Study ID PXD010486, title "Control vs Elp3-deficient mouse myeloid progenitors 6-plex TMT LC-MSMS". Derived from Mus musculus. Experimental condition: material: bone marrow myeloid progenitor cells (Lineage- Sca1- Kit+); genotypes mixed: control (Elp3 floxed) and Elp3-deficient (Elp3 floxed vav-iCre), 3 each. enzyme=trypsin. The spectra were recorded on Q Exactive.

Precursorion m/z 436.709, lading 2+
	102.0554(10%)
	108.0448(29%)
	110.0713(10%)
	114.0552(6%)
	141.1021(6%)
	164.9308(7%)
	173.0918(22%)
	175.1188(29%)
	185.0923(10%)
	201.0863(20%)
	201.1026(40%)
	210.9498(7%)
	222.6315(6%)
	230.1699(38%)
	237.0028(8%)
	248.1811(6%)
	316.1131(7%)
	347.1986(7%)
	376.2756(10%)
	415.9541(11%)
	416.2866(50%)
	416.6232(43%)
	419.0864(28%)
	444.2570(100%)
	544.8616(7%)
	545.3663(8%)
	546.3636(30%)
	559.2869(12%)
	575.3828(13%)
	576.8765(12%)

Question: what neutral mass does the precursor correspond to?
With 1.00728 as the proton mass, (m/z − 1.00728) × 2 = 871.403 Da.

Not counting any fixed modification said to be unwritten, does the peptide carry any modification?
Modified: yes (acetylation on the N-terminus).

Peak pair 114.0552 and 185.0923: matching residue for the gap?
The spacing of 71.0371 matches alanine (A), whose residue mass is 71.0371.

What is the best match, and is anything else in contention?
[+42.0106]-AAEDPATR
ID confidence: near certain

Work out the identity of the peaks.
[(175.12, "y(1) +R"), (347.20, "y(3) +AT"), (444.26, "y(4) +P"), (222.63, "y(4) 2+"), (559.29, "y(5) +D"), (114.06, "b(1) +[+42.0106]-A"), (185.09, "b(2) +A"), (316.11, "internal AED"), (102.06, "imm(E)")]

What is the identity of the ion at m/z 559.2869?
Assignment for m/z 559.2869: y(5), i.e. the last 5 residues (DPATR), charge 1+.

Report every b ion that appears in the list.
b1 and b2.